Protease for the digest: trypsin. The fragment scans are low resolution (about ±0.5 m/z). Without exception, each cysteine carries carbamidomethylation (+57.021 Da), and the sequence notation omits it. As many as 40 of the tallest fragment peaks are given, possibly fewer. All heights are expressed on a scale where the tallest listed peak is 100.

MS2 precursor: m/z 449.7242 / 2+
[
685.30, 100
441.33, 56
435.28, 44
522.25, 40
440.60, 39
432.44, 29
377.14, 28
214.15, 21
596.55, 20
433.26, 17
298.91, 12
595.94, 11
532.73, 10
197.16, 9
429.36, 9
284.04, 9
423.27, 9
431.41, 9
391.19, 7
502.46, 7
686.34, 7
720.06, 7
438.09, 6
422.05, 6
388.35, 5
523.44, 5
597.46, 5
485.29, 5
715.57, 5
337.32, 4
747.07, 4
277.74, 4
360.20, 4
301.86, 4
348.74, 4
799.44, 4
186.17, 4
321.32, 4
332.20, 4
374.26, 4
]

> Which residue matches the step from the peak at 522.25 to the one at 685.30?
It works out to 163.05, which fits tyrosine (Y) (residue mass 163.06).

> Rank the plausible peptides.
VNYSPYR (0.95)

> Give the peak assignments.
[(186.17, "a2"), (197.16, "b2-NH3"), (214.15, "b2"), (360.20, "b3-NH3"), (377.14, "b3"), (435.28, "y3"), (440.60, "precursor-H2O 2+"), (522.25, "y4"), (523.44, "y4 iso1"), (685.30, "y5"), (686.34, "y5 iso1"), (799.44, "y6")]

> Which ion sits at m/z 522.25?
Identity of m/z 522.25: y4 - the last 4 residues (SPYR), charge 1+.

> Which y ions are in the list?
y3, y4, y5 and y6.